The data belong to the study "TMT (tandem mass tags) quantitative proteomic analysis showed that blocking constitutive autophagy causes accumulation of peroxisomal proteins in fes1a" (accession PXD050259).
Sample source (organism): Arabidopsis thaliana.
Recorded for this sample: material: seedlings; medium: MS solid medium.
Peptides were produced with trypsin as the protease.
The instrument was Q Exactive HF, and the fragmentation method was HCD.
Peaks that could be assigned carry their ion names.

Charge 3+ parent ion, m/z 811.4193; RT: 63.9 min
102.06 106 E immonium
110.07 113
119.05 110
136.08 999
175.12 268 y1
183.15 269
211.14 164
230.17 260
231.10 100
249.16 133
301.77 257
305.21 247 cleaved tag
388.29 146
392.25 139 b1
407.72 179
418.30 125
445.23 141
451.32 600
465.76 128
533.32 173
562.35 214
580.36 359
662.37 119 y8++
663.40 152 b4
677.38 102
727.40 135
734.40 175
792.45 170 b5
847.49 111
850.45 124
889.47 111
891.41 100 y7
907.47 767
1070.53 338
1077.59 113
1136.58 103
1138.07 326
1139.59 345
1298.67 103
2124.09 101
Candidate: [TMTpro]-SIASEMEGK[TMTpro]TEEEVER
Certainty: fairly high
Modifications: a TMTpro tag on the N-terminus and a TMTpro tag on K9 | Share of listed intensity explained: 15% | Cleavages seen: 6 of 15 | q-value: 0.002 | Observed mass: 2431.236 Da